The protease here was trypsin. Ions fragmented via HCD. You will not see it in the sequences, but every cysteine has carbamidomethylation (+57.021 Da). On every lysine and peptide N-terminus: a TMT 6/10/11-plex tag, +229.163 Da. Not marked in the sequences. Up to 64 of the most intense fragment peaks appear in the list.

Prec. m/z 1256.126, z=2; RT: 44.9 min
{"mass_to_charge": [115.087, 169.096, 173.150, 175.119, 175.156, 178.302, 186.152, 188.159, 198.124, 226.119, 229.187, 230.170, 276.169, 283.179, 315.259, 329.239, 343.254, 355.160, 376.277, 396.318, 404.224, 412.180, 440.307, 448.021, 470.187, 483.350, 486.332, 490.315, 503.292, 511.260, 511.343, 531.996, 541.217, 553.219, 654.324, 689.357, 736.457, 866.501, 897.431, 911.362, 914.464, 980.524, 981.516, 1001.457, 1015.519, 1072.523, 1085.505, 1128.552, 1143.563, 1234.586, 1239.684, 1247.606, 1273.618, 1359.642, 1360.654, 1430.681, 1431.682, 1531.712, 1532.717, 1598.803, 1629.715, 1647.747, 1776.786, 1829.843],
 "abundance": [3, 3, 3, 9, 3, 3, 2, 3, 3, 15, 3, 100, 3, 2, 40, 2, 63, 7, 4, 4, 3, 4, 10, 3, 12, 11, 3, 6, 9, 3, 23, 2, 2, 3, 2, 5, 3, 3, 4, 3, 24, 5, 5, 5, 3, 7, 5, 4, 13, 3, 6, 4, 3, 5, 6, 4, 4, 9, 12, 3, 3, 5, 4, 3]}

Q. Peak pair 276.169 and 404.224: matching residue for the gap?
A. The distance between the peaks is 128.055, which fits the residue mass of glutamine (Q), 128.059.

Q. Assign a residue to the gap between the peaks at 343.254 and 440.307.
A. The gap is 97.053, which matches proline (P), residue mass 97.053.

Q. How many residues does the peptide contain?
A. It contains 22 residues.

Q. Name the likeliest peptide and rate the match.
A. LPAPQEDTASEAGTPQGEVQTR
Probability correct: 99%
Other contenders: nothing close

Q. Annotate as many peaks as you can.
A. 169.096 -> int(PA), 175.119 -> y1, 198.124 -> int(PQ-CO), 226.119 -> int(PQ), 230.170 -> tag ion, 276.169 -> y2, 315.259 -> a1, 343.254 -> b1, 355.160 -> int(PQE), 404.224 -> y3, 412.180 -> int(PQGE), 440.307 -> b2, 470.187 -> int(PQED), 483.350 -> a3, 503.292 -> y4, 511.343 -> b3, 689.357 -> y6, 736.457 -> b5, 897.431 -> y8-NH3, 914.464 -> y8, 980.524 -> b7, 1015.519 -> y9, 1072.523 -> y10, 1143.563 -> y11, 1247.606 -> precursor-NH3²⁺, 1359.642 -> y13, 1360.654 -> y13 isotope, 1430.681 -> y14, 1431.682 -> y14 isotope, 1531.712 -> y15, 1532.717 -> y15 isotope, 1629.715 -> y16-NH3